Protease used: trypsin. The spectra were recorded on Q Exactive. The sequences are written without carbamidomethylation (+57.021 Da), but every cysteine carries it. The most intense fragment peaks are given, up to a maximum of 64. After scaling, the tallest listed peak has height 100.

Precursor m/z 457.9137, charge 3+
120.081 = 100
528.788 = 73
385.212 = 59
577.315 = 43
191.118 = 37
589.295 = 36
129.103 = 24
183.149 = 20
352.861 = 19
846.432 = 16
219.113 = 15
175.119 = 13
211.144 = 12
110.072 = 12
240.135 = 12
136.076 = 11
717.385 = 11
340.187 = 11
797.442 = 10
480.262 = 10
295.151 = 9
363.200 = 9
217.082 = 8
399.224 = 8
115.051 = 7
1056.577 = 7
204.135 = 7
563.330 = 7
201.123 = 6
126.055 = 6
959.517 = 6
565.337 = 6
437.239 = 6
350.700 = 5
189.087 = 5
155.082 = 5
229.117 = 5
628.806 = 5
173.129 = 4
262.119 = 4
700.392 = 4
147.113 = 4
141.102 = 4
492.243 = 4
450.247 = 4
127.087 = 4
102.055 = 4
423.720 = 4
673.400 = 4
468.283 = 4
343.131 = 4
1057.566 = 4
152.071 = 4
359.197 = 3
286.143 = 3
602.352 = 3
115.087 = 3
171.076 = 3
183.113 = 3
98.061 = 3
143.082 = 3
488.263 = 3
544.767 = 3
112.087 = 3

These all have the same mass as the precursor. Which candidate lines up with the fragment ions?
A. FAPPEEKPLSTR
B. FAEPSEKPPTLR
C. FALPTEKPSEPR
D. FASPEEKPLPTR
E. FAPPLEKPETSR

Final answer: E, FAPPLEKPETSR.

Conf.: secure, 99%
Fragment ions:
102.055	Imm-E
112.087	Imm-R-NH3
120.081	Imm-F
171.076	internal TS-H2O
175.119	y1
183.149	internal PL-CO
189.087	internal TS
191.118	a2
211.144	internal PL
219.113	b2
286.143	y5-H2O²⁺
295.151	y5²⁺
340.187	internal PLE
352.861	y9³⁺
359.197	y6²⁺
363.200	y3
385.212	y10³⁺
423.720	y7²⁺
437.239	internal PPLE
468.283	internal PLEK
480.262	y8²⁺
492.243	y4
528.788	y9²⁺
565.337	internal PPLEK
577.315	y10²⁺
589.295	y5
717.385	y6
846.432	y7
959.517	y8
1056.577	y9